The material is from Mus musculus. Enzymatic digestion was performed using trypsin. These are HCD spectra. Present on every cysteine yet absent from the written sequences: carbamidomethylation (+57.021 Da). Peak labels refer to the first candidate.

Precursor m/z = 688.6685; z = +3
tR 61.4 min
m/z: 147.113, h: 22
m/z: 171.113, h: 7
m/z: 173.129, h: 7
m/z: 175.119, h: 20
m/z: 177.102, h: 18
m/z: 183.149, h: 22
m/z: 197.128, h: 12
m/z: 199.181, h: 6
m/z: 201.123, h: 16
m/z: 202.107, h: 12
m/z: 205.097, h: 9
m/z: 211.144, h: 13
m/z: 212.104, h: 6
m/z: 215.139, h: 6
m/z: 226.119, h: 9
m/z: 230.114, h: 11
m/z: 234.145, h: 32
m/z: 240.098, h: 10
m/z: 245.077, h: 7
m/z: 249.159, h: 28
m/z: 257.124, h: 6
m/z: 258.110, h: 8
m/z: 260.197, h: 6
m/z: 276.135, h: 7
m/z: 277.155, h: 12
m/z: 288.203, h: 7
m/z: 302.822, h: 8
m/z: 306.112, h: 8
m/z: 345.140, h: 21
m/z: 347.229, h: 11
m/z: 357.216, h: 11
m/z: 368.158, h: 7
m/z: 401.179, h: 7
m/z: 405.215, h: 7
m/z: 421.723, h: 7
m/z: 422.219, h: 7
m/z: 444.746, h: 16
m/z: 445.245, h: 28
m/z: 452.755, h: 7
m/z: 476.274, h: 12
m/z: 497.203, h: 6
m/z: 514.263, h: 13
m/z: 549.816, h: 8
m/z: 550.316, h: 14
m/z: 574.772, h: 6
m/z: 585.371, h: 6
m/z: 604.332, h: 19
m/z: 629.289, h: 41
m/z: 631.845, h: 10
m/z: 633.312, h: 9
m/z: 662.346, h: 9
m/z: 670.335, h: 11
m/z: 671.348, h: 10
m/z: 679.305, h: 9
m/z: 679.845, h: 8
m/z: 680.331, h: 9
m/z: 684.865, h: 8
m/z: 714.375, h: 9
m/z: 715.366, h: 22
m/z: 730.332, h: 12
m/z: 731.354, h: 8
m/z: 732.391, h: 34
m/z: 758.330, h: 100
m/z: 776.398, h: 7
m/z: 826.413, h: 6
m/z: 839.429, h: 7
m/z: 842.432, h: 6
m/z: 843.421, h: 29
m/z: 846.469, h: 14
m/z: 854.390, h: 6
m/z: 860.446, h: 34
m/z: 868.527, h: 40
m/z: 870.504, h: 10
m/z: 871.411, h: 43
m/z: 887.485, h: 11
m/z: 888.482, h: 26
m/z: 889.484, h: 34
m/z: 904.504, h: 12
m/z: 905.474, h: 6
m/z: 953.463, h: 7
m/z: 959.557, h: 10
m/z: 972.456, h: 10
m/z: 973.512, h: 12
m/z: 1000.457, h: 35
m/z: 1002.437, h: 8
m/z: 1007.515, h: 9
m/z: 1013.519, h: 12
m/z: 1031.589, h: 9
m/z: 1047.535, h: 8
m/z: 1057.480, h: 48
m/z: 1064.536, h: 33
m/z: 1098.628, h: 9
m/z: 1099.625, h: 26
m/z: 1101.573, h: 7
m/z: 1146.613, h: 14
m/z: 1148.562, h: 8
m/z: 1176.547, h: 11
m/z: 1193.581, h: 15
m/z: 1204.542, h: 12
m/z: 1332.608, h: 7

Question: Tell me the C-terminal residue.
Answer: Lysine, symbol K.

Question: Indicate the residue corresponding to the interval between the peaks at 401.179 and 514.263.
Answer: The match is leucine or isoleucine (L/I): gap 113.084, residue mass 113.084.

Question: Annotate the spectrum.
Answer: 147.113 y(1) +K, 234.145 y(2) +S, 347.229 y(3) +I, 476.274 y(4) +E, 604.332 y(5) +Q, 732.391 y(6) +Q, 860.446 y(7) +Q, 1007.515 y(8) +F, 1064.536 y(9) +G, 1193.581 y(10) +E, 401.179 b(3) +RDE, 514.263 b(4) +I, 629.289 b(5) +D, 758.330 b(6) +E, 871.411 b(7) +L, 1000.457 b(8) +E, 1057.480 b(9) +G, 1204.542 b(10) +F, 1332.608 b(11) +Q, 714.375 y(6)-H2O, 715.366 y(6)-NH3, 842.432 y(7)-H2O, 843.421 y(7)-NH3, 421.723 y(7)-H2O++, 1176.547 y(10)-NH3, 854.390 b(7)-NH3, 730.332 a(6), 173.129 IS-CO internal, 177.102 GF-CO internal, 201.123 IS internal, 205.097 GF internal, 240.098 QE-H2O internal, 245.077 DE internal, 257.124 QQ internal, 258.110 QE internal, 276.135 FQ internal

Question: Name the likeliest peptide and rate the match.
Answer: RDEIDELEGFQQQEISK [99%]
Looks chimeric with: TQDYPSVPTLVR (2+), giving 175.119 y(1), 230.114 b(2), 345.140 b(3), 585.371 y(5), 868.527 y(8), 1031.589 y(9), 1146.613 y(10)